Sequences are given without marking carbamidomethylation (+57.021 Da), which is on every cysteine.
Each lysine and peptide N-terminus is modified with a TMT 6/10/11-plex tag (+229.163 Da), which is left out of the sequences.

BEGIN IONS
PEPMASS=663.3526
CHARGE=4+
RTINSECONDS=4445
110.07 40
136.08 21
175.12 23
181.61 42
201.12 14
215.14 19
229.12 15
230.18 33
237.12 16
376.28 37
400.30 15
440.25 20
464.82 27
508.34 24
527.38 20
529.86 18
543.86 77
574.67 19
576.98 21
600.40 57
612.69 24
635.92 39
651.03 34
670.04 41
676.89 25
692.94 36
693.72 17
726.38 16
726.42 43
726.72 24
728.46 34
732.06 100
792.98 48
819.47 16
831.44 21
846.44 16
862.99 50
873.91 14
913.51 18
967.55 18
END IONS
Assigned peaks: 175.12 y1+ +R, 440.25 b6++, 726.38 b11-NH3++, 110.07 immonium H, 136.08 immonium Y
Sequences that fit:
1. IAHAQEVVLYDHPLEMDLTAR - long shot, 30%
2. NESLSHYRFNNRDEAISVIR selected as M+1 - long shot, 20%

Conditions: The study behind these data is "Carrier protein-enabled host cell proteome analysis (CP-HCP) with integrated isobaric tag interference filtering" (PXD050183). Species: Escherichia coli. Conditions of this sample: strain: DH5-alpha; material: cell lysate digest; medium: LB broth. The digesting enzyme was trypsin. Mass spectrometer: Orbitrap Fusion. Fragmentation method: HCD.